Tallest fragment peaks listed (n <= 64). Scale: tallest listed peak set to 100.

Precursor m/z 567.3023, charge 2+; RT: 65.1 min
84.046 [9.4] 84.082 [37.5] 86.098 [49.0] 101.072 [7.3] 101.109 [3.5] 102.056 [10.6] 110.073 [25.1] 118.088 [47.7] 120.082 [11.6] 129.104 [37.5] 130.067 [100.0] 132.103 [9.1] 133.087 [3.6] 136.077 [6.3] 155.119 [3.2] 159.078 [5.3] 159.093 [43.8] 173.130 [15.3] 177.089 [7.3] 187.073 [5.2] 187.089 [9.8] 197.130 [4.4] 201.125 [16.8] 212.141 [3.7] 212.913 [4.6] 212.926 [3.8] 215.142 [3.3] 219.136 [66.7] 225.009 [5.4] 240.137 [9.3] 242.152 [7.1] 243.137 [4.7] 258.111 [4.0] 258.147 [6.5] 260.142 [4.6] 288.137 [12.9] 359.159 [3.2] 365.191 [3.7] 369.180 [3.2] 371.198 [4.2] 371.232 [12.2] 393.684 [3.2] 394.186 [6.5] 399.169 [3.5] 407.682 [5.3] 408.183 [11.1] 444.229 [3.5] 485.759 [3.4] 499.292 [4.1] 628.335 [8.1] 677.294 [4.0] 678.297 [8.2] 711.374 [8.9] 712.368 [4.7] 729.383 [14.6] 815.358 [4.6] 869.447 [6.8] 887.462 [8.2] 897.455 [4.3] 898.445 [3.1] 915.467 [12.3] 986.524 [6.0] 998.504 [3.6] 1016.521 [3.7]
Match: KEIQETWTV (99%)
Molecular formula: C51H80N12O17
Theoretical neutral mass: 1132.5764 Da
Explained intensity: 57%
Backbone bonds with an ion: 7 of 8
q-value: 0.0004
Protein's organism: Homo sapiens
Identified fragments:
84.046 [9.4] [E-H2O immonium] 84.082 [37.5] [K-NH3 immonium] 86.098 [49.0] [L/I immonium] 101.072 [7.3] [Q immonium] 101.109 [3.5] [a1] 102.056 [10.6] [E immonium] 110.073 [25.1] [unknown] 118.088 [47.7] [y1] 120.082 [11.6] [unknown] 129.104 [37.5] [unknown] 130.067 [100.0] [unknown] 132.103 [9.1] [unknown] 133.087 [3.6] [unknown] 136.077 [6.3] [unknown] 155.119 [3.2] [unknown] 159.078 [5.3] [unknown] 159.093 [43.8] [W immonium] 173.130 [15.3] [unknown] 177.089 [7.3] [unknown] 187.073 [5.2] [unknown] 187.089 [9.8] [unknown] 197.130 [4.4] [unknown] 201.125 [16.8] [y2-H2O] 212.141 [3.7] [unknown] 212.913 [4.6] [unknown] 212.926 [3.8] [unknown] 215.142 [3.3] [EI-CO internal] 219.136 [66.7] [y2] 225.009 [5.4] [unknown] 240.137 [9.3] [b2-H2O] 242.152 [7.1] [IQ internal] 243.137 [4.7] [EI internal] 258.111 [4.0] [QE internal] 258.147 [6.5] [b2] 260.142 [4.6] [TW-CO internal] 288.137 [12.9] [TW internal] 359.159 [3.2] [QET internal] 365.191 [3.7] [unknown] 369.180 [3.2] [unknown] 371.198 [4.2] [EIQ internal] 371.232 [12.2] [b3] 393.684 [3.2] [unknown] 394.186 [6.5] [unknown] 399.169 [3.5] [unknown] 407.682 [5.3] [unknown] 408.183 [11.1] [unknown] 444.229 [3.5] [unknown] 485.759 [3.4] [unknown] 499.292 [4.1] [b4] 628.335 [8.1] [b5] 677.294 [4.0] [unknown] 678.297 [8.2] [unknown] 711.374 [8.9] [b6-H2O] 712.368 [4.7] [b6-H2O 13C] 729.383 [14.6] [b6] 815.358 [4.6] [unknown] 869.447 [6.8] [unknown] 887.462 [8.2] [a7] 897.455 [4.3] [b7-H2O] 898.445 [3.1] [b7-NH3] 915.467 [12.3] [b7] 986.524 [6.0] [unknown] 998.504 [3.6] [b8-H2O] 1016.521 [3.7] [b8]

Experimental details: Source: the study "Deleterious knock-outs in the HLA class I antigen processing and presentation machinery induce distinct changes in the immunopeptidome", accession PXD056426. The sample is from Homo sapiens. Sample conditions: strain: HAP1; material: cultured cells; extract: HLA class I immunopeptides (W6/32 immunoprecipitation). No protease was added before measurement. Instrument and fragmentation method: Q Exactive HF, HCD.